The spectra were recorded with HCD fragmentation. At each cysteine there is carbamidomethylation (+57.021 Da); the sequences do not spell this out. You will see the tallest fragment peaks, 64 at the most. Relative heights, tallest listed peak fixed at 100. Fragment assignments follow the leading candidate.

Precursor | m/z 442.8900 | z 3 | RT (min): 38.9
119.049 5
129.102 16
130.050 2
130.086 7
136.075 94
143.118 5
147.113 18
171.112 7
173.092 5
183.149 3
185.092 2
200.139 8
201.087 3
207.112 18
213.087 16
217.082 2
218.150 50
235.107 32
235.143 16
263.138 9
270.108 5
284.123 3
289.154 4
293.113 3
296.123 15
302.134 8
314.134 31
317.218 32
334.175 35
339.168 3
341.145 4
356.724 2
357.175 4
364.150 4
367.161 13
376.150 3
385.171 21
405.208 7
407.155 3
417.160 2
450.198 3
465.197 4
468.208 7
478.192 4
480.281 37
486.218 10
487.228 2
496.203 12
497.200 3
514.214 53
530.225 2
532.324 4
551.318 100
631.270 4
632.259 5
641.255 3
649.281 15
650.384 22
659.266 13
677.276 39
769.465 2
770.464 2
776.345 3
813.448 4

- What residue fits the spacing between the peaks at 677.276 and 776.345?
  Observed 99.069, residue mass 99.068, matched to valine (V).

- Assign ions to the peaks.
  129.102: y1-H2O, 130.086: y1-NH3, 136.075: immonium Y, 143.118: internal VA-CO, 147.113: y1, 171.112: internal VA, 173.092: internal TA, 185.092: a2, 200.139: y2-H2O, 201.087: internal AE, 207.112: internal AY-CO, 213.087: b2, 217.082: internal DT, 218.150: y2, 235.107: internal AY, 235.143: internal YV-CO, 263.138: internal YV, 284.123: internal TAE-H2O, 293.113: internal EY, 296.123: b3-H2O, 302.134: internal TAE, 314.134: b3, 317.218: y3, 334.175: internal YVA, 357.175: a4, 364.150: internal AEY, 367.161: b4-H2O, 385.171: b4, 417.160: internal DTAE, 465.197: internal TAEY, 480.281: y4, 486.218: a5, 496.203: b5-H2O, 514.214: b5, 551.318: y5, 649.281: a6, 650.384: y6, 659.266: b6-H2O, 677.276: b6, 776.345: b7, 813.448: y7

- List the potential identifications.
  PDTAEYVAYVAK (99%)

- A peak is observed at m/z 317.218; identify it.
  m/z 317.218 = y3; the last 3 residues (VAK), charge 1+.